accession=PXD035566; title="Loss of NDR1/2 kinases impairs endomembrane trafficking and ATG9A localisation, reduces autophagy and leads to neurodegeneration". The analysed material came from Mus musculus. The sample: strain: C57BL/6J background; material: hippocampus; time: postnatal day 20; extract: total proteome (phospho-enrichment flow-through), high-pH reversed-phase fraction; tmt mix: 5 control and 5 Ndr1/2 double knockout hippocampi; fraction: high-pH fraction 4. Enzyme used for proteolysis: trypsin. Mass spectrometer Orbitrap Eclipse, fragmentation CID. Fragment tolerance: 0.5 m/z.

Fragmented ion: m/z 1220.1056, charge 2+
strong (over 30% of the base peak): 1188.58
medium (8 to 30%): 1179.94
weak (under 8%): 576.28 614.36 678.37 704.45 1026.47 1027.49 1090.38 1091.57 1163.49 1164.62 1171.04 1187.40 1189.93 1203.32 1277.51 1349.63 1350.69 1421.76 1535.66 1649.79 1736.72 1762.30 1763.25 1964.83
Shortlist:
1) (tmt)-M(ox)VSDINNAWGC(cam)LEQAEK(tmt) (0.90)
Modifications: a TMT 6/10/11-plex tag on the N-terminus, oxidation on M1, carbamidomethylation on C11 and a TMT 6/10/11-plex tag on K17
Formula: C98[13C]8H169N25[15N]2O34S2
Calculated monoisotopic mass: 2438.1976 Da
Backbone bonds with an ion: 4 of 16
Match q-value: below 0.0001
Observed mass: 2438.197 Da
Order not fixed by the main ion series: M1-D4, I5-W9, G10-E13, A15-K17
Annotated peaks:
576.28,y3
678.37,b4
704.45,y4
1163.49,y8
1164.62,y8 13C